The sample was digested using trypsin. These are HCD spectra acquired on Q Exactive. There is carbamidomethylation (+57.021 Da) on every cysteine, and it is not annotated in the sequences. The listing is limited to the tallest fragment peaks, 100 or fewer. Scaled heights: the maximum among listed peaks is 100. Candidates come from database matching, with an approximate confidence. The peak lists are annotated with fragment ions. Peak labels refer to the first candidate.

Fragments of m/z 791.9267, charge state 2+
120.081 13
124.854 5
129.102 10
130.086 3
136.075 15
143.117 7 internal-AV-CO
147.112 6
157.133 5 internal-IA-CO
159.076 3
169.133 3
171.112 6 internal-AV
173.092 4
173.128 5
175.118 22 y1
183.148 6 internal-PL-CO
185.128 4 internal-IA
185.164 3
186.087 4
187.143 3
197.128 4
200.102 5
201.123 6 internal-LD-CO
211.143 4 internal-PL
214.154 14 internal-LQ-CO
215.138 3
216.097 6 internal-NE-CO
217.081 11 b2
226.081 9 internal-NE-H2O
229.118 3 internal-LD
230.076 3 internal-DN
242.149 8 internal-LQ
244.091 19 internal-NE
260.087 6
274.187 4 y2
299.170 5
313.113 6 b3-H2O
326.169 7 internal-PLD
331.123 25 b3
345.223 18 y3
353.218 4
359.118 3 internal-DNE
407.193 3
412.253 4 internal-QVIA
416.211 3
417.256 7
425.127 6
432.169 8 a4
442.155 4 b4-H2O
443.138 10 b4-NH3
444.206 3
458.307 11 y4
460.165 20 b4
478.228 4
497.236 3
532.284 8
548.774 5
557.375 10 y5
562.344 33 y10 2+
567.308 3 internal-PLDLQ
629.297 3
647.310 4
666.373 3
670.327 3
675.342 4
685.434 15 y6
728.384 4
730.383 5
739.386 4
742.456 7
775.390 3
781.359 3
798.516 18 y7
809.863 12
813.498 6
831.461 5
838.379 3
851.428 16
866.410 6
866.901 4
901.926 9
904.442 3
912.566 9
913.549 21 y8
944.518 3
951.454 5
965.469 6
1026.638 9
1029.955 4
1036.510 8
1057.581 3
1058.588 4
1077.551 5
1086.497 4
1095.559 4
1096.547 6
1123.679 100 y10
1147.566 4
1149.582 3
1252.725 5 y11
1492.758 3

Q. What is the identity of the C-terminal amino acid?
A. Arginine [R].

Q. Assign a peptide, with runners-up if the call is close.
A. TDNEPLDLQVIAVR (0.99)